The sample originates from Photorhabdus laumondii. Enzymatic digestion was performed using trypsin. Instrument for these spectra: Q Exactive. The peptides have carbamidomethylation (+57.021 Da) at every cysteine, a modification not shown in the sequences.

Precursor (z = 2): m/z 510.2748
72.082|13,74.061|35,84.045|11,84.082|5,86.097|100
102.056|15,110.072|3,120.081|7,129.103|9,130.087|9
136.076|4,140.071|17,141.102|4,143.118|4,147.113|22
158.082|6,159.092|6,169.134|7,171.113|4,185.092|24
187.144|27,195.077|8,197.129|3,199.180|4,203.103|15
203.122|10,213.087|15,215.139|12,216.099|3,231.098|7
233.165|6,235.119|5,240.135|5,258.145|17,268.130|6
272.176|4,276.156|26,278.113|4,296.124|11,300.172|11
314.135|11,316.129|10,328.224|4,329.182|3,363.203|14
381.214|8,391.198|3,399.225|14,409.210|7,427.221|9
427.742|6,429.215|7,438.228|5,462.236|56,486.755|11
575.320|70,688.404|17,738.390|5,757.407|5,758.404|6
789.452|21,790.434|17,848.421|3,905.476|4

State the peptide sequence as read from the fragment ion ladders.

The uncharged mass of the precursor at m/z 510.2748 (2+) is 1018.535 Da.

y fragments, read from the C-terminus, starting with one water and one proton (19.018):
y1 147.113: +128.095 = K
y2 276.156: +129.043 = E
y3 462.236: +186.080 = W
y4 575.320: +113.084 = L/I
y5 688.404: +113.084 = L/I
y6 789.452: +101.048 = T
Interval from the last y ion to the full peptide (MH+): 230.09 = possibly E + T, or M + V

What the steps support is <gap 230.09>TLLWEK; they leave the rest open. L stands for leucine or isoleucine, which have the same mass.

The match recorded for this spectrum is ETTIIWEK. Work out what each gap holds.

230.09: ET, 230.090 by calculation
Peptide mass: 1018.534 Da (calculated).

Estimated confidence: secure
Ions assigned:
imm T	74.061
imm E-H2O	84.045
imm K-NH3	84.082
imm L/I	86.097
a1	102.056
y1-H2O	129.103
y1-NH3	130.087
y1	147.113
imm W	159.092
internal-TI-CO	187.144
internal-TI-H2O	197.129
a2	203.103
b2-H2O	213.087
internal-TI	215.139
b2	231.098
y2-H2O	258.145
internal-IW-CO	272.176
y2	276.156
internal-IW	300.172
b3-H2O	314.135
internal-WE	316.129
internal-TII	328.224
b4-H2O	427.221
internal-IWE	429.215
y3	462.236
y4	575.320
y5	688.404
y6	789.452